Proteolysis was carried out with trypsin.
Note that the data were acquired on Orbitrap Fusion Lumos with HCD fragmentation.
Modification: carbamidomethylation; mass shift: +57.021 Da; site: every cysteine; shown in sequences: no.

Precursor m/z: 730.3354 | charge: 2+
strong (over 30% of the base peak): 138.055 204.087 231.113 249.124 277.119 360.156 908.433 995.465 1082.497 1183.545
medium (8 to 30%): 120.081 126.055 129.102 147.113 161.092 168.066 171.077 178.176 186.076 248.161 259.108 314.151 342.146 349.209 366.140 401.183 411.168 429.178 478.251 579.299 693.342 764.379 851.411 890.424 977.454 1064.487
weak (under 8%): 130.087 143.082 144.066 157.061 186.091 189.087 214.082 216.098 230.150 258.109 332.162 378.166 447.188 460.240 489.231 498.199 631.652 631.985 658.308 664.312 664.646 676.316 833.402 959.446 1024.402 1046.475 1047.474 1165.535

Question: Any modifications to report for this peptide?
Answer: No, none.

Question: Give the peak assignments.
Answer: 147.113 [y1], 248.161 [y2], 349.209 [y3], 478.251 [y4], 579.299 [y5], 693.342 [y6], 764.379 [y7], 851.411 [y8], 908.433 [y9], 995.465 [y10], 1082.497 [y11], 1183.545 [y12], 277.119 [b2], 378.166 [b3], 129.102 [y1-H2O], 130.087 [y1-NH3], 230.150 [y2-H2O], 460.240 [y4-H2O], 676.316 [y6-NH3], 833.402 [y8-H2O], 890.424 [y9-H2O], 977.454 [y10-H2O], 489.231 [y10-H2O++], 1064.487 [y11-H2O], 1165.535 [y12-H2O], 259.108 [b2-H2O], 360.156 [b3-H2O], 447.188 [b4-H2O], 249.124 [a2], 161.092 [int TS-CO], 171.077 [int TS-H2O], 189.087 [int TS], 216.098 [int NT], 120.081 [imm(F)]

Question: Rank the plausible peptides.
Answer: EFTSSGSANTETTK, probability 99%

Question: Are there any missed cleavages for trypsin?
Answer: No site was missed.

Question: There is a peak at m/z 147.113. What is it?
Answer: m/z 147.113: y1, the last residue (K), charge 1+.